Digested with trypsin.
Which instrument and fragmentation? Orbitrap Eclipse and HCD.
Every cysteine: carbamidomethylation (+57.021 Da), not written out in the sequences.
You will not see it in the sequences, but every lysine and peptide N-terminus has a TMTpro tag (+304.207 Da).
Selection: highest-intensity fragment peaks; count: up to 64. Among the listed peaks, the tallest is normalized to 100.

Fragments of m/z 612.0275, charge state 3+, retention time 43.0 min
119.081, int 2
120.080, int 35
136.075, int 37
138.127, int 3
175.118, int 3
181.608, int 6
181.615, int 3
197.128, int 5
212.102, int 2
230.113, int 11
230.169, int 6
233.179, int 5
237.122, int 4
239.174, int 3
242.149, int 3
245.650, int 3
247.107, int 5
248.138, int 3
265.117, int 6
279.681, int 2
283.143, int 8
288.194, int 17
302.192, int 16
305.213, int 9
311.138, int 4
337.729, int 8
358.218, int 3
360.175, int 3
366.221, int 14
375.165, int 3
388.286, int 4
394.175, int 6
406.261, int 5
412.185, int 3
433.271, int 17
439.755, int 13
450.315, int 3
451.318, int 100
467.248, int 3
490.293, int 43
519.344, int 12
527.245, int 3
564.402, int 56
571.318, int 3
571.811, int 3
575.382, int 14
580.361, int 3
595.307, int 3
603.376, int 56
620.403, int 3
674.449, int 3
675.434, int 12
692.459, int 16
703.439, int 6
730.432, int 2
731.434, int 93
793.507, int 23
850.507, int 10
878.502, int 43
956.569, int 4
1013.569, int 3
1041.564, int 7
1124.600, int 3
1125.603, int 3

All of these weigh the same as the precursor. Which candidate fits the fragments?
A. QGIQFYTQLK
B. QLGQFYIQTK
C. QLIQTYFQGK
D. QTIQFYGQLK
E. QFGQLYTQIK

Best fit: A

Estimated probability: 0.99
Fragment assignments:
451.318 y1
564.402 y2
692.459 y3
793.507 y4
956.569 y5
433.271 b1
490.293 b2
603.376 b3
731.434 b4
878.502 b5
1041.564 b6
674.449 y3-H2O
675.434 y3-NH3
1124.600 b7-H2O
575.382 a3
703.439 a4
850.507 a5
1013.569 a6
212.102 internal TQ-H2O
230.113 internal TQ
237.122 internal YT-CO
242.149 internal IQ
247.107 internal YT-H2O
265.117 internal YT
283.143 internal FY-CO
311.138 internal FY
394.175 internal FYT-H2O
412.185 internal FYT
120.080 immonium F
136.075 immonium Y
305.213 intact tag
1125.603 b7-H2O iso1